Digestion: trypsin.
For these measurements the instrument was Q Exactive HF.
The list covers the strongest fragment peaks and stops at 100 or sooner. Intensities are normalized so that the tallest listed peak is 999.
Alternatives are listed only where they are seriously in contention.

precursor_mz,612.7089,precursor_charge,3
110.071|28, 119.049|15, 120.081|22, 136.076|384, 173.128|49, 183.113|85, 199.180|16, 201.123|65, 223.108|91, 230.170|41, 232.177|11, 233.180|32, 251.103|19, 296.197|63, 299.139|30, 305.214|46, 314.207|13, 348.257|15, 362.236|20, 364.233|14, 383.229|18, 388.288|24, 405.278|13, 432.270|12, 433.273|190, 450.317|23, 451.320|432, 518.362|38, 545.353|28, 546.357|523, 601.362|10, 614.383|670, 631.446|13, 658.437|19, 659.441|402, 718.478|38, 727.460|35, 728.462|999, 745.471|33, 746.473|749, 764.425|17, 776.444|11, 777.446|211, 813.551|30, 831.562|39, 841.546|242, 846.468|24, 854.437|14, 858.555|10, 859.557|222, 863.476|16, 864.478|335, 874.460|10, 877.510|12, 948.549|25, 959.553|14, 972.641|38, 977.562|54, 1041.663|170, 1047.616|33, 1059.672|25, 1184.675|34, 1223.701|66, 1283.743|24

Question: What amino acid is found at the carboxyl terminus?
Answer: K, that is, lysine.

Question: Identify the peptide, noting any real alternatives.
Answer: [TMTpro]-GAILSLLSYYK[TMTpro]
Probability: 99%

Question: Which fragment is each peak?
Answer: 728.46 is b5-H2O; 746.47 is b5; 614.38 is y2; 546.36 is b3; 451.32 is y1; 659.44 is b4; 136.08 is imm(Y); 864.48 is y4; 841.55 is b6-H2O; 859.56 is b6; 777.45 is y3; 433.27 is b2; 1041.66 is b8-H2O; 223.11 is internal SY-CO; 183.11 is internal LS-H2O; 201.12 is internal LS; 296.20 is internal ILS-H2O; 977.56 is y5; 173.13 is internal LS-CO; 305.21 is tag ion; 831.56 is a6; 972.64 is b7; 518.36 is a3; 718.48 is a5; 1059.67 is b8; 846.47 is y4-H2O; 362.24 is b1; 251.10 is internal SY; 959.55 is y5-H2O; 405.28 is a2; 314.21 is internal ILS; 631.45 is a4

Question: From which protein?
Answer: Glutamate receptor 3 (Gria3, P19492), residues 141 to 151.

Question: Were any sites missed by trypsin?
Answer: None.